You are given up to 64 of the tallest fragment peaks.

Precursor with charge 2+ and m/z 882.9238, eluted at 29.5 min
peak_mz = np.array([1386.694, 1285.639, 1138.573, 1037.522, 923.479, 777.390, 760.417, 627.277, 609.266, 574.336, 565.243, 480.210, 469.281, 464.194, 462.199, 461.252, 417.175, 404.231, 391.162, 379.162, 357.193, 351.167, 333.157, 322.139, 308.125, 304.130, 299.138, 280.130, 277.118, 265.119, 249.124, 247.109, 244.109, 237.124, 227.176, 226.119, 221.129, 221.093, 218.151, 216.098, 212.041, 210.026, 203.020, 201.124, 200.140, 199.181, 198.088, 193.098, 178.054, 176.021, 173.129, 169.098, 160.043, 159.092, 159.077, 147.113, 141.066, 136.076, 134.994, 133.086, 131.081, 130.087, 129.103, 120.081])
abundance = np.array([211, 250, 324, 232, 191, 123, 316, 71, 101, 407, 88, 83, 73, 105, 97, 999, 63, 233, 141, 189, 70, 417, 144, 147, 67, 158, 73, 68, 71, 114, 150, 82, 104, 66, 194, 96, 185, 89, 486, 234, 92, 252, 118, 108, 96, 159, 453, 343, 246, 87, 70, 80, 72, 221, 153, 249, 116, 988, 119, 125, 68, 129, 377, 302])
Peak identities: 120.081: imm. F, 129.103: y1-H2O, 130.087: y1-NH3, 131.081: a2, 136.076: imm. Y, 141.066: b2-H2O, 147.113: y1, 159.077: b2, 159.092: imm. W, 193.098: int GY-CO, 198.088: b3-H2O, 200.140: y2-H2O, 201.124: y2-NH3, 216.098: b3, 218.151: y2, 221.093: int GY, 221.129: int TF-CO, 237.124: int YT-CO, 244.109: int GW, 247.109: int YT-H2O, 249.124: int TF, 265.119: int YT, 304.130: int GYT-H2O, 308.125: int SGY, 322.139: int GYT, 351.167: a4, 357.193: int WIG, 379.162: b4, 404.231: y3, 461.252: y4, 462.199: b5-H2O, 464.194: int NYW, 480.210: b5, 565.243: int TNYW, 574.336: y5, 609.266: b6-H2O, 627.277: b6, 760.417: y6, 923.479: y7, 1037.522: y8, 1138.573: y9, 1285.639: y10, 1386.694: y11
First choice: ASGYTFTNYWIGWAK (prob. 99%)
Calculated mass: 1763.8308 Da
Precursor mass error: +1.3 ppm
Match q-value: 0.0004
Protein: Immunoglobulin heavy variable V1-63 (Ighv1-63, A0A075B5X2)
Position in protein: 43-57
Species: Mus musculus
Precursor neutral mass: 1763.833 Da
Order not shown by the fragments: A1-S2

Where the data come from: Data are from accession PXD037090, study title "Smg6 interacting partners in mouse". Organism(s): Mus musculus. Conditions of this sample: material: testis lysate; treatment: immunoprecipitation with anti-SMG7. The digestion used trypsin. Acquired on LTQ Orbitrap Elite with HCD.